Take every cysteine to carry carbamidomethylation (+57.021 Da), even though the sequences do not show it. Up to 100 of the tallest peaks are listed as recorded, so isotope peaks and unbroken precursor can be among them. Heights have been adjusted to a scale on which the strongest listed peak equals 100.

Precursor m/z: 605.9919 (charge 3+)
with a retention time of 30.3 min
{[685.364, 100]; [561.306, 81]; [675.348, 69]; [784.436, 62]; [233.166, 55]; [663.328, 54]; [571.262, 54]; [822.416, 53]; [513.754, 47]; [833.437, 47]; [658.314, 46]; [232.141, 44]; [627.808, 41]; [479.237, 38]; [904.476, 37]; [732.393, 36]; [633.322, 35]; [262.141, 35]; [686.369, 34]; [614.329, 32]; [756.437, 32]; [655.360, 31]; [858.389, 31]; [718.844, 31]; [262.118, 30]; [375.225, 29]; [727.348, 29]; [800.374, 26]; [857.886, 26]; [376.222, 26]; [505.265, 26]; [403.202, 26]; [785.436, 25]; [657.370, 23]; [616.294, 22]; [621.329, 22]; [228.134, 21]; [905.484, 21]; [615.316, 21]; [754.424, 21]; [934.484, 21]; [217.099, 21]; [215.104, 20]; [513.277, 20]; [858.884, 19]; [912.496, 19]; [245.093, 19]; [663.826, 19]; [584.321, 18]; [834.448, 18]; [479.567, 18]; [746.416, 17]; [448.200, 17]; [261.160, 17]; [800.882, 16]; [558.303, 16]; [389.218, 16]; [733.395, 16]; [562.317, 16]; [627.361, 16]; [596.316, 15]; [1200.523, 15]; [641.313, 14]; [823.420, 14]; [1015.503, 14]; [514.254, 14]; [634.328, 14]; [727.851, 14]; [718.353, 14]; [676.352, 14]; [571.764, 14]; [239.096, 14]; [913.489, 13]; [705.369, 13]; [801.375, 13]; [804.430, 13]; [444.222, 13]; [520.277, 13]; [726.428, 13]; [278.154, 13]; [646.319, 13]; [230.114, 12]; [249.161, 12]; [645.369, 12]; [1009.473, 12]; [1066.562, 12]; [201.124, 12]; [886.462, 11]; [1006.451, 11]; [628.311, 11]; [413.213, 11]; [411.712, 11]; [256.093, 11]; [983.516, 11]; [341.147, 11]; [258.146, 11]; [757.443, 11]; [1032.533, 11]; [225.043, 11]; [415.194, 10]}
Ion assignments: [(376.222, "y3 +TQK"), (505.265, "y4 +E"), (633.322, "y5 +Q"), (732.393, "y6 +V"), (833.437, "y7 +T"), (904.476, "y8 +A"), (1032.533, "y9 +Q"), (513.277, "b4"), (614.329, "b5 +T"), (685.364, "b6 +A"), (784.436, "b7 +V"), (912.496, "b8 +Q"), (983.516, "b9 +A"), (258.146, "y2-NH3"), (615.316, "y5-H2O"), (616.294, "y5-NH3"), (886.462, "y8-H2O"), (444.222, "y8-NH3^2+"), (1015.503, "y9-NH3"), (596.316, "b5-H2O"), (1066.562, "b10-H2O"), (657.370, "a6"), (756.437, "a7"), (634.328, "y5 13C"), (686.369, "b6 13C"), (733.395, "y6 13C"), (757.443, "a7 13C"), (785.436, "b7 13C"), (834.448, "y7 13C"), (905.484, "y8 13C")]
Rank 1: DRLQTAVQATVQETQK, probability 99%
Modified residues: none
Calculated mass: 1814.9486 Da
Mass error: +2.9 ppm
Intensity explained: 33%
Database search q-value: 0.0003
Protein match: Apolipophorin-3 (P80703)
Location: 126-141
Organism: Galleria mellonella

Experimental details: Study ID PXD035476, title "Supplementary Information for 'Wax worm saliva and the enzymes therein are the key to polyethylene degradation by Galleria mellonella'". Origin (species): Galleria mellonella. The sample: material: saliva; time: larva; medium: beeswax. Protease: trypsin. Acquisition instrument: Q Exactive HF.